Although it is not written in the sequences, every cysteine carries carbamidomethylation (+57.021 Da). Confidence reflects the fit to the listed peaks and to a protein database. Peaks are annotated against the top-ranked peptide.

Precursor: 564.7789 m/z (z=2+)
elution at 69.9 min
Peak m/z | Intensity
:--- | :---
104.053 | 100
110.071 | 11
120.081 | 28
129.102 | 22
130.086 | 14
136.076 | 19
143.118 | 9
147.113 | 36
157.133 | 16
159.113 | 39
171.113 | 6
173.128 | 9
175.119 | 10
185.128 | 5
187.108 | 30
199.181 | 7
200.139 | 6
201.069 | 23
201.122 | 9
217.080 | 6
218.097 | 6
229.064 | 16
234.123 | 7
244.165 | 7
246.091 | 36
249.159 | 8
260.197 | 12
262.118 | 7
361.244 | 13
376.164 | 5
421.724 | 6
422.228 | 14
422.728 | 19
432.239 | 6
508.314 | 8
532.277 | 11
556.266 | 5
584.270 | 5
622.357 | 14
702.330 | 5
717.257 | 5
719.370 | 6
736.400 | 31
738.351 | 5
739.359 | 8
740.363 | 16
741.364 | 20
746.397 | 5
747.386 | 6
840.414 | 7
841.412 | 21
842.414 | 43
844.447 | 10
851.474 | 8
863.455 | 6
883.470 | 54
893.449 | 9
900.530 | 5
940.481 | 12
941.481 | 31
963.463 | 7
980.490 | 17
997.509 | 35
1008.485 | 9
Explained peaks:
- 104.05: imm(M)
- 120.08: imm(F)
- 129.10: y1-H2O
- 130.09: y1-NH3
- 147.11: y1
- 218.10: a2
- 229.06: b2-NH3
- 234.12: internal NF-CO
- 246.09: b2
- 260.20: y2
- 262.12: internal NF
- 361.24: y3
- 376.16: internal NFN
- 508.31: y4
- 556.27: parent-NH3 2+
- 622.36: y5
- 719.37: y6-NH3
- 736.40: y6
- 883.47: y7
- 980.49: y8-NH3
- 997.51: y8
Shortlist: {"MNFNNFTIK": 0.99}
Monoisotopic mass: 1127.5434 Da
Matched intensity: 48%
Bonds covered: 8 of 8
Residues the ladder does not order: none

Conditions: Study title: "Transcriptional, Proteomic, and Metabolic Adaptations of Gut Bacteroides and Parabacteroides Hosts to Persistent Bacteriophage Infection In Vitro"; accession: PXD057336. For digestion, trypsin was used. MS/MS on Orbitrap Exploris 480, fragmentation by HCD.